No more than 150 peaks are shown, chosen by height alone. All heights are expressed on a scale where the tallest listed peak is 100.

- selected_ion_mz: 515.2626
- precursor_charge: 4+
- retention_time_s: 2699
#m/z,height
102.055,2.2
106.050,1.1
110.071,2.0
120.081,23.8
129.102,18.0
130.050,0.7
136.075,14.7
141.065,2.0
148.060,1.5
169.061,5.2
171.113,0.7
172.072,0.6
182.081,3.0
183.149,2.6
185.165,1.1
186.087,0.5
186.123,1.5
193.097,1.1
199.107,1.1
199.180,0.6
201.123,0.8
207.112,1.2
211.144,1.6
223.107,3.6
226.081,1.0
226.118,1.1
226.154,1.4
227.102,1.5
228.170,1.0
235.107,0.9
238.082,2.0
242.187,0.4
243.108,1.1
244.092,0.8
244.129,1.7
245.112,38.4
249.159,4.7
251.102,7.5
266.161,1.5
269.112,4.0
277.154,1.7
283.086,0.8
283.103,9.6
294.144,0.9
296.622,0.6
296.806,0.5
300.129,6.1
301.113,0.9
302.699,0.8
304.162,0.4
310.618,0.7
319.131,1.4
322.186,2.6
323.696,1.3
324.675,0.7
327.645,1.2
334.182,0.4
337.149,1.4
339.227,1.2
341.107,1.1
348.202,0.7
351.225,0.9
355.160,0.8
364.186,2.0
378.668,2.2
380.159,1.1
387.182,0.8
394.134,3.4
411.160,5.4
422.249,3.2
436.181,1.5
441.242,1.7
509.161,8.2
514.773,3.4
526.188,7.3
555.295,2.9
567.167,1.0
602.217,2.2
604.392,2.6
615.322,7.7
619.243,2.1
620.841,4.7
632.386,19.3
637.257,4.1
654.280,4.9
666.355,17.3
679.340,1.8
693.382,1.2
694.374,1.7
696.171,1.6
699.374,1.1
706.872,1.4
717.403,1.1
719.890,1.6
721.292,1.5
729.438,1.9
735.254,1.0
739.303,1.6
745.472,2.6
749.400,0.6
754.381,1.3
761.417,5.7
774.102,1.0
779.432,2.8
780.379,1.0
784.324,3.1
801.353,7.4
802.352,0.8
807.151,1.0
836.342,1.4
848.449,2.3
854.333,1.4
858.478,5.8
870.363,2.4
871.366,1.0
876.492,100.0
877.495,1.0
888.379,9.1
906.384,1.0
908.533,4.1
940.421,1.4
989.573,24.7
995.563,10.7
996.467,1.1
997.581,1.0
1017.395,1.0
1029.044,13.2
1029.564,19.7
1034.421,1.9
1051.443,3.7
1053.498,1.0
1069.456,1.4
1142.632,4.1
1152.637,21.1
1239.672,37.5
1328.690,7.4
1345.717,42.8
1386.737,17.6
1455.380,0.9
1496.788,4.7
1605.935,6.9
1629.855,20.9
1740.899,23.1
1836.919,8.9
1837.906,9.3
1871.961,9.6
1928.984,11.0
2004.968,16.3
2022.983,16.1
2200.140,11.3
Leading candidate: EGNQDKFSYLPIHKGVPE
Conf.: 99%
Formula: C93H140N24O29 | Calculated monoisotopic mass: 2057.0218 Da | Share of listed intensity explained: 60% | Bond coverage: 13 of 17 | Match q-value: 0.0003 | Protein match: Integrin alpha-6 (ITGA6, E1BFQ6) | Position in protein: 685-702 | Protein's organism: Bos taurus | Observed mass: 2057.021 Da | Residues the ladder does not order: D5-K6, H13-V16
Fragment ions:
148.06 → y1
245.11 → y2
666.36 → y6
779.43 → y7
876.49 → y8
989.57 → y9
1152.64 → y10
1239.67 → y11
1386.74 → y12
1629.86 → y14
1871.96 → y16
1928.98 → y17
301.11 → b3
906.38 → b8
1069.46 → b9
130.05 → y1-H2O
227.10 → y2-H2O
324.68 → y6-H2O 2+
858.48 → y8-H2O
749.40 → y13-NH3 2+
1740.90 → y15-NH3
169.06 → b2-H2O
283.10 → b3-H2O
411.16 → b4-H2O
526.19 → b5-H2O
654.28 → b6-H2O
327.65 → b6-H2O 2+
801.35 → b7-H2O
888.38 → b8-H2O
1051.44 → b9-H2O
102.06 → a1
172.07 → internal-GN
183.15 → internal-LP-CO
186.12 → internal-KG
207.11 → internal-FS-CO
211.14 → internal-LP
223.11 → internal-SY-CO
235.11 → internal-FS
243.11 → internal-NQ
244.09 → internal-QD
244.13 → internal-DK
249.16 → internal-YL-CO
251.10 → internal-SY
266.16 → internal-HK
277.15 → internal-YL
300.13 → internal-GNQ
348.20 → internal-PIH
364.19 → internal-SYL
422.25 → internal-HKGV
632.39 → internal-PIHKGV
110.07 → imm H
120.08 → imm F
136.08 → imm Y
802.35 → b7-H2O isotope
877.50 → y8 isotope

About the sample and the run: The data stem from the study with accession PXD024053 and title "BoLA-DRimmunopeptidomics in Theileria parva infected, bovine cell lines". Source species: Bos taurus. Peptides analyzed as is, no protease digest.